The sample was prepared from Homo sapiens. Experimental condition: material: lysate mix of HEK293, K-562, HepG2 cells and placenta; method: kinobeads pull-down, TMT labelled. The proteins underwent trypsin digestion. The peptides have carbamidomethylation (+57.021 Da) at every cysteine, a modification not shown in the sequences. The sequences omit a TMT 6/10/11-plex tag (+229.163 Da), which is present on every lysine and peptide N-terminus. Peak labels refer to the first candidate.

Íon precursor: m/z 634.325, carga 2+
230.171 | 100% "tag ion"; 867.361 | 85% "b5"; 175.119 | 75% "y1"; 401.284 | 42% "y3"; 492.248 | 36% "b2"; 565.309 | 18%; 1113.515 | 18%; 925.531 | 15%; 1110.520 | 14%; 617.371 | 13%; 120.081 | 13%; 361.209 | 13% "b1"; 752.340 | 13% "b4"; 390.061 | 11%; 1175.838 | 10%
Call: MMMEDILR
Estimated probability: 0.99
Chemical formula: C50[13C]4H95N12[15N]O15S3; Monoisotopic mass: 1266.6337 Da; Protein: Ephrin type-B receptor 2 (EPHB2, P29323); Residues: 948-955; Measured neutral mass: 1266.635 Da; Order not shown by the fragments: M3-E4